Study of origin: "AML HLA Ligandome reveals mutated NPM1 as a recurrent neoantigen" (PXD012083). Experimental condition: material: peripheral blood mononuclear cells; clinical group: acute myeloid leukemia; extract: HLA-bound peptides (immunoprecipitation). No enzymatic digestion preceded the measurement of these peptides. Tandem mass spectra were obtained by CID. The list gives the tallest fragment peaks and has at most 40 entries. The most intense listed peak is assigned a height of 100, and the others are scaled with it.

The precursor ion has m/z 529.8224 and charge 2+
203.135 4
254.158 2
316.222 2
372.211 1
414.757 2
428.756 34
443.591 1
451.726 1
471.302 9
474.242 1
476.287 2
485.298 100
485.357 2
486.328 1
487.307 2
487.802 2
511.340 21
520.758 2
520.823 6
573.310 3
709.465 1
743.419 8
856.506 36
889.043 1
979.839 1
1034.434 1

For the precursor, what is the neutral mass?
1057.630 Da, i.e. (m/z − 1.00728) × 2.

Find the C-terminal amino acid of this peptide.
Alanine, symbol A.

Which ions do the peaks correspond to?
316.22 (y3), 486.33 (y5), 254.16 (b2), 474.24 (b4), 573.31 (b5), 743.42 (b7), 372.21 (b7^2+), 856.51 (b8), 428.76 (b8^2+), 485.30 (b9^2+), 476.29 (b9-H2O^2+), 520.82 (precursor-H2O^2+)

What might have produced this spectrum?
1. RPYGVGLLIA, probability 99%

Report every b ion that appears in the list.
b2, b4, b5, b7, b8 and b9.

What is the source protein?
Proteasome subunit alpha type-1 (PSMA1, P25786), residues 126 to 135.

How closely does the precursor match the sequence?
The m/z calculates to 529.8215, so the error is +1.7 ppm.

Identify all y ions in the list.
y3 and y5.